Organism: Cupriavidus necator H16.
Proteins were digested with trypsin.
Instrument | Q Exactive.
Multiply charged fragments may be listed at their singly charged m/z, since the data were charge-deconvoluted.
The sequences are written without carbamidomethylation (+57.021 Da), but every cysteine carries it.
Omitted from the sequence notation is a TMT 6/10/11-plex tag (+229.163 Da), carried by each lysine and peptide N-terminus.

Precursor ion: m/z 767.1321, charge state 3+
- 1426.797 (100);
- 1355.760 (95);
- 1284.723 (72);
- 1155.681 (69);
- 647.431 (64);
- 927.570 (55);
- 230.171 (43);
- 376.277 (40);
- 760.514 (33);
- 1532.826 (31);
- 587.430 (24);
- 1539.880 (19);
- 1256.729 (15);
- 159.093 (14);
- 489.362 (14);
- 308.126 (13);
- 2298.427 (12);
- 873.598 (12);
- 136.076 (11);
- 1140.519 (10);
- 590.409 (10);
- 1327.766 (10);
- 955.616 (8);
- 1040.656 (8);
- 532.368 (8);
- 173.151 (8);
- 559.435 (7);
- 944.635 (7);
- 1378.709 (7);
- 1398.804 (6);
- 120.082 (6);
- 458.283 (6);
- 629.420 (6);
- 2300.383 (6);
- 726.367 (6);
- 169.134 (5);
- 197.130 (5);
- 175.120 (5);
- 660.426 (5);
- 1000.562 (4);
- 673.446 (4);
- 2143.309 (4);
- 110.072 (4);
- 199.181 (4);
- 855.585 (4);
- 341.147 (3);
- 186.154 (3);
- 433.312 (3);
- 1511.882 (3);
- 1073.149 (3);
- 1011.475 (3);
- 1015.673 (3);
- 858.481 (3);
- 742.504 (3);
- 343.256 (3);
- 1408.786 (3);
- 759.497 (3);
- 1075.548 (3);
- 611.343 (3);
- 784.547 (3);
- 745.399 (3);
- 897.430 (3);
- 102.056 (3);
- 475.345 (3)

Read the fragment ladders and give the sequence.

The precursor's neutral mass is 2298.374 Da, given m/z 767.1321 and charge 3+.

The y ladder begins at 19.018 (water plus a proton) and is read from the C-terminus:
y1 376.277: +357.259 = K(+229.16)
y2 489.362: +113.085 = L/I
y3 590.409: +101.047 = T
y4 647.431: +57.022 = G
y5 760.514: +113.083 = L/I
y6 873.598: +113.084 = L/I
y7 944.635: +71.037 = A
y8 1015.673: +71.038 = A
The whole peptide (MH+) lies 1283.71 above the last y ion, matching an unassigned stretch

For the b series, read from the N-terminus and start from a proton (1.007):
b1 587.430: +586.423 = K(+229.16) with the terminal +229.16
b 927.570: +340.140 = an unassigned stretch
b 1040.656: +113.086 = L/I
b 1155.681: +115.025 = D
b 1284.723: +129.042 = E
b 1355.760: +71.037 = A
b 1426.797: +71.037 = A
b 1539.880: +113.083 = L/I

What the steps support is K(340.140 Da)LDEAALLGTLK; they leave the rest open. Mass does not tell L from I, so L stands for either.

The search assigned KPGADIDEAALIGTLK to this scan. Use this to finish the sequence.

340.140 = PGAD (calculated 340.138)
Total: 2298.377 Da calculated, 2298.374 Da from the precursor.

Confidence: 99%
Explained peaks:
  376.277 y1
  489.362 y2
  590.409 y3
  647.431 y4
  760.514 y5
  873.598 y6
  944.635 y7
  1015.673 y8
  587.430 b1
  927.570 b5
  1040.656 b6
  1155.681 b7
  1284.723 b8
  1355.760 b9
  1426.797 b10
  1539.880 b11
  629.420 y4-H2O
  742.504 y5-H2O
  855.585 y6-H2O
  1408.786 b10-H2O
  559.435 a1
  1256.729 a8
  1327.766 a9
  1398.804 a10
  1511.882 a11
  341.147 int(PGAD)
  102.056 imm(E)
  230.171 tag ion